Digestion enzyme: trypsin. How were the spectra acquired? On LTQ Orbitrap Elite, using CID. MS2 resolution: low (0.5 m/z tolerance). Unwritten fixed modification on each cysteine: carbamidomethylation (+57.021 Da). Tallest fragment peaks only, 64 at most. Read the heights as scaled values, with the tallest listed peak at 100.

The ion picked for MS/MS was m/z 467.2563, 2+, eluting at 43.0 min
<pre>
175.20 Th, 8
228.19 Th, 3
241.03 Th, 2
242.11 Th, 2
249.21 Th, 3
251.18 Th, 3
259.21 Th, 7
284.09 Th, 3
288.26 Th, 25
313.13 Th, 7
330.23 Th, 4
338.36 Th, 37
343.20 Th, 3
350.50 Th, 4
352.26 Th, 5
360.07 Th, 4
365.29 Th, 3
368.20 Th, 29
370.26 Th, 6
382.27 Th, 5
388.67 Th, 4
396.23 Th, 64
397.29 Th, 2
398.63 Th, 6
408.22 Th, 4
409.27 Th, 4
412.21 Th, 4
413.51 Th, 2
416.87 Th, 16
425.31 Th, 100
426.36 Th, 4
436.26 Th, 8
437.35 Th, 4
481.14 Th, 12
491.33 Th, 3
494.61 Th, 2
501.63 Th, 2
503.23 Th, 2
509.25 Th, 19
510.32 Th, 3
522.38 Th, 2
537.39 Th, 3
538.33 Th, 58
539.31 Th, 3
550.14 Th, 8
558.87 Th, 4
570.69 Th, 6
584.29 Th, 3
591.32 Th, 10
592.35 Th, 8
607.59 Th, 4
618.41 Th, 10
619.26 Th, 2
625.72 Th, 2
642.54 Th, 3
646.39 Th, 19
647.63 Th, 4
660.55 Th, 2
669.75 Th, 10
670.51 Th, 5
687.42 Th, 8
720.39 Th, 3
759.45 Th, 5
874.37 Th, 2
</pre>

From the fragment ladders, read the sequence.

The precursor at m/z 467.2563 with charge 2+ has a neutral mass of 932.498 Da.

The y ions, taken from the C-terminus, build up from water plus a proton (19.018):
y1 175.20: +156.18 = R
y2 288.26: +113.06 = L/I
y3 425.31: +137.05 = H
y4 538.33: +113.02 = L/I
Gap between the last y ion and the whole peptide (MH+): 395.18 = a gap, left open

b series from the N-terminal end, starting value H+ (1.007):
b2 249.21: +248.20 = tentatively F + T, or M(+15.99) + T, order unknown
b3 396.23: +147.02 = F
b4 509.25: +113.02 = L/I
b5 646.39: +137.14 = H
b6 759.45: +113.06 = L/I
Delta (MH+ - H2O - last b): 156.04 = R

Putting the steps together: {248.20}FLHLR. This is not a full sequence. L = Leu or Ile.

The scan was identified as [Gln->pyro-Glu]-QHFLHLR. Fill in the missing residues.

248.20 = [Gln->pyro-Glu]-QH (calculated 248.091)
The whole peptide comes to 932.498 Da, against 932.498 measured.

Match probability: 95%
Annotation: 175.20 y1, 249.21 b2, 288.26 y2, 368.20 a3, 396.23 b3, 397.29 b3 M+1, 425.31 y3, 426.36 y3 M+1, 491.33 b4-H2O, 509.25 b4, 510.32 b4 M+1, 538.33 y4, 539.31 y4 M+1, 618.41 a5, 646.39 b5, 759.45 b6